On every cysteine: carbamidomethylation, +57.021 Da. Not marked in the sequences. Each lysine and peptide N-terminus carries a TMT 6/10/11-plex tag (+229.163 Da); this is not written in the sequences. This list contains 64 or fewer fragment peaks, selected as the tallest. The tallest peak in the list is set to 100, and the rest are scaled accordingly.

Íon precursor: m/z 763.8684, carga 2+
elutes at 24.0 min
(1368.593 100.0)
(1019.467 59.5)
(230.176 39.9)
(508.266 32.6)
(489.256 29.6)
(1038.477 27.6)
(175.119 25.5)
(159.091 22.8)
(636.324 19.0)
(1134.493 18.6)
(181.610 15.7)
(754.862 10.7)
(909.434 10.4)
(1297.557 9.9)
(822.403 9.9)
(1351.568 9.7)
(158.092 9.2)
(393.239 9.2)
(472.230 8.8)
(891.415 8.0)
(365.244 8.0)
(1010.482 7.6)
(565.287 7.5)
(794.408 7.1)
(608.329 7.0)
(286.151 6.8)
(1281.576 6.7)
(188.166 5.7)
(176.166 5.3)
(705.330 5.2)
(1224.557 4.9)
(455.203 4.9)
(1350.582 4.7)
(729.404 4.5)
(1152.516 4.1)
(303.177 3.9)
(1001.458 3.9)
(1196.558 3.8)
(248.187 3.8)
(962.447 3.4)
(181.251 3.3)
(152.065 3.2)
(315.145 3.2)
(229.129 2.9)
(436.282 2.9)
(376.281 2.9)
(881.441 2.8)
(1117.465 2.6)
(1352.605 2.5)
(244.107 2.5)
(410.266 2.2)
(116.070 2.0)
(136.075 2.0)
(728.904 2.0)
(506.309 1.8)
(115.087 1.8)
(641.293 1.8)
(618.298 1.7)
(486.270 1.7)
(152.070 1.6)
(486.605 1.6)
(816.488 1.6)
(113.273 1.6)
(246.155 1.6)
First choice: YDGAWSEWGAR - 99%
Modified residues: only the fixed ones | Elemental formula: C67[13C]4H96N17[15N]O20 | Theoretical neutral mass: 1525.7153 Da | Precursor error: +4.6 ppm | Explained intensity: 61% | Bond coverage: 10 of 10 | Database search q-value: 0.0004 | Protein match: 3-mercaptopyruvate sulfurtransferase (sseA, P58388) | Location: 262-272 | Organism: Escherichia coli | Stretches of unproven order: none
Fragment matches: 136.075 immonium Y; 158.092 y(1)-NH3; 159.091 immonium W; 175.119 y(1); 229.129 y(2)-NH3; 244.107 WG internal; 246.155 y(2); 286.151 y(3)-NH3; 303.177 y(3); 315.145 GAW internal; 365.244 a(1); 393.239 b(1); 472.230 y(4)-NH3; 489.256 y(4); 508.266 b(2); 565.287 b(3); 618.298 y(5); 636.324 b(4); 705.330 y(6); 754.862 parent-H2O²⁺; 794.408 a(5); 822.403 b(5); 881.441 a(6); 891.415 y(7); 909.434 b(6); 962.447 y(8); 1001.458 y(9)-H2O; 1010.482 a(7); 1019.467 y(9); 1038.477 b(7); 1117.465 y(10)-NH3; 1134.493 y(10); 1196.558 a(8); 1224.557 b(8); 1281.576 b(9); 1352.605 b(10)

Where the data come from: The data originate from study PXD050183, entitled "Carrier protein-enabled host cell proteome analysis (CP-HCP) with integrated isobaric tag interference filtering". The analysed material came from Escherichia coli. Sample conditions: strain: DH5-alpha; material: cell lysate digest; medium: LB broth. The proteins were cleaved with trypsin. Mass spectrometer: Orbitrap Fusion. Fragmentation method: HCD.